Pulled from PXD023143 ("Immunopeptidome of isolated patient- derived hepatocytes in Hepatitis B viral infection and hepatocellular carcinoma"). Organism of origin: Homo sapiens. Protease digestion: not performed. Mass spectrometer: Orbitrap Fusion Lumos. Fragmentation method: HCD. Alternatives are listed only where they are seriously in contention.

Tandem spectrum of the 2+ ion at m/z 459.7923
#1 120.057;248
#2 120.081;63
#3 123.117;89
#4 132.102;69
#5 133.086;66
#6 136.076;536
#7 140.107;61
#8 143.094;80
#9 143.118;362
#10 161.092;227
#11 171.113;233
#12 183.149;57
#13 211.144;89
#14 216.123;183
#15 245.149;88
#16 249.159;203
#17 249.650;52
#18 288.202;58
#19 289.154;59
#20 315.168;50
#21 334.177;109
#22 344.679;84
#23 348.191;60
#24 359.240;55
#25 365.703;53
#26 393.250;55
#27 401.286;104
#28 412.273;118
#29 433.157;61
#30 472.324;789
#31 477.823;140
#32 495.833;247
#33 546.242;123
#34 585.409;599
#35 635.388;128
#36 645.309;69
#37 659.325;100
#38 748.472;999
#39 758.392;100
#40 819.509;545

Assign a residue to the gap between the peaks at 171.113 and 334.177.
Measured gap 163.064 versus residue mass 163.063: a match to tyrosine (Y).

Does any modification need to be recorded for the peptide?
No, there is none to report.

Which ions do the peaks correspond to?
132.102  y1
136.076  imm. Y
143.118  a2
171.113  b2
288.202  y2
334.177  b3
348.191  AYL internal
401.286  y3
472.324  y4
585.409  y5
748.472  y6
819.509  y7

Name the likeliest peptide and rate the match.
  VAYLALRI | 99%

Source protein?
Very-long-chain 3-oxoacyl-CoA reductase (HSD17B12, Q53GQ0), residues 19 to 26.

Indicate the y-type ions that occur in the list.
y1, y2, y3, y4, y5, y6 and y7.

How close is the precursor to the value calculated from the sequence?
The mass error is +0.2 ppm, as the calculated m/z is 459.7922.

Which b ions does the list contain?
b2 and b3.